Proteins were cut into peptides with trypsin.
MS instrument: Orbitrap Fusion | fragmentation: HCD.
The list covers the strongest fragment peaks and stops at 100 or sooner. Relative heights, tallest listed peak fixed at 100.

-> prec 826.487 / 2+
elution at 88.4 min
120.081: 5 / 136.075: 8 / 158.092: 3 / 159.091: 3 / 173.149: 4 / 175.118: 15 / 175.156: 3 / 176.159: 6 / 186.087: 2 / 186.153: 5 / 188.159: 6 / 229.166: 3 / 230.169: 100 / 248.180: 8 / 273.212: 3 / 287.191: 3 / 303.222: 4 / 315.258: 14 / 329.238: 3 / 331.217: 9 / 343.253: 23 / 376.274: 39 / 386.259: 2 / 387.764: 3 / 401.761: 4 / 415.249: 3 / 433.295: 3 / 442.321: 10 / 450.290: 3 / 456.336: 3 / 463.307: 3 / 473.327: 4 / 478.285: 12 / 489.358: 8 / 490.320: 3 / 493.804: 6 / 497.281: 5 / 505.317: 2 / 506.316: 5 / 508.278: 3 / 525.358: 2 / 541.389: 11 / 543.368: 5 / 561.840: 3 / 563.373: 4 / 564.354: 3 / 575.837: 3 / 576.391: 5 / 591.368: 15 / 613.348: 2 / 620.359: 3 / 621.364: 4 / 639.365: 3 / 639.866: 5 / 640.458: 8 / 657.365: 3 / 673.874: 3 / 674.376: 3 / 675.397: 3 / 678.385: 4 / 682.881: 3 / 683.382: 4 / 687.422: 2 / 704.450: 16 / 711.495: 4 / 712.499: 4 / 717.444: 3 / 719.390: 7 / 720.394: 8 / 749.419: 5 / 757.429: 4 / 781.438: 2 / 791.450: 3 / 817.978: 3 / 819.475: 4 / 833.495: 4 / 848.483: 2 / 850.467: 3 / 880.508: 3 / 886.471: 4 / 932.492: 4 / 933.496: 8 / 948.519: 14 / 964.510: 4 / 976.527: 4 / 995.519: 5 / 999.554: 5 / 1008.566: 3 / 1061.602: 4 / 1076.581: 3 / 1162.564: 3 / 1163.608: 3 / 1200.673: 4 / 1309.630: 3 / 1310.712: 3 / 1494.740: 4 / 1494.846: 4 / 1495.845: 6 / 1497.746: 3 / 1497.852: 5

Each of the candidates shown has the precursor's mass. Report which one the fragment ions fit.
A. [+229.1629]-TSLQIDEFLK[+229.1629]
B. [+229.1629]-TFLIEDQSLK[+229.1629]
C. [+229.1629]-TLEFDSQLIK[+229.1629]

B
How many b and y ions does each candidate match? 5 for A, 13 for B and 4 for C.

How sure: 99%
Explained peaks:
  376.27 y1
  489.36 y2
  576.39 y3
  819.48 y5
  1061.60 y7
  331.22 b1
  478.29 b2
  591.37 b3
  704.45 b4
  833.50 b5
  948.52 b6
  1076.58 b7
  1163.61 b8
  687.42 y4-NH3
  303.22 a1
  450.29 a2
  563.37 a3
  817.98 p-NH3^2+
  120.08 imm. F
  230.17 whole tag
Likely co-fragmented peptide: [+229.1629]-IYNLENLTSK[+229.1629] (2+), giving y2 463.31, b2 506.32, y3 564.35, b3 620.36, b6 976.53, y9 1310.71